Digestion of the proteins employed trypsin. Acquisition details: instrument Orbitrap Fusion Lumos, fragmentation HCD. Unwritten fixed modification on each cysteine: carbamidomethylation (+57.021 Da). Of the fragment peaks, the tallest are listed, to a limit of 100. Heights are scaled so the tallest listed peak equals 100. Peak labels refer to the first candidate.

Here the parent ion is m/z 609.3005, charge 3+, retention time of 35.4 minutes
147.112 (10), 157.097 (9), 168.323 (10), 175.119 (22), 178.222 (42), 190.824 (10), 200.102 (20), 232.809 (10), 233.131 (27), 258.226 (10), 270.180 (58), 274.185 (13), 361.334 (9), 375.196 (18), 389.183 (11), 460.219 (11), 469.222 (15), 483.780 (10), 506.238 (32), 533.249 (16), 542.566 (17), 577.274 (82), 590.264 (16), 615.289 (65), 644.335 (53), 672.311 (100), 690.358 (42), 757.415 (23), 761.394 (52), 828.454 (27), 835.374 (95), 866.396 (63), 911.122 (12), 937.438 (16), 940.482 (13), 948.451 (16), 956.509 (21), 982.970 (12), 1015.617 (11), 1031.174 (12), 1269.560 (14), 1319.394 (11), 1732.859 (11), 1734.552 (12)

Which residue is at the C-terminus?
Arginine, written R.

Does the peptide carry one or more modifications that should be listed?
Negative.

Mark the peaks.
y1 at 175.119, b3 at 270.180, y3 at 375.196, b10-H2O++ at 460.219, b10++ at 469.222, y4 at 506.238, b11++ at 533.249, y5 at 577.274, y6 at 690.358, y7 at 761.394, b9 at 866.396, b10 at 937.438

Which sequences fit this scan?
1) GLVHSGDAEAQAIAMAER, probability 0.99
Apparently also in the isolation window: GVLLYGPPGCGK (2+), giving y1 at 147.112, b2 at 157.097, y6 at 615.289, y7 at 672.311, y8 at 835.374, y9 at 948.451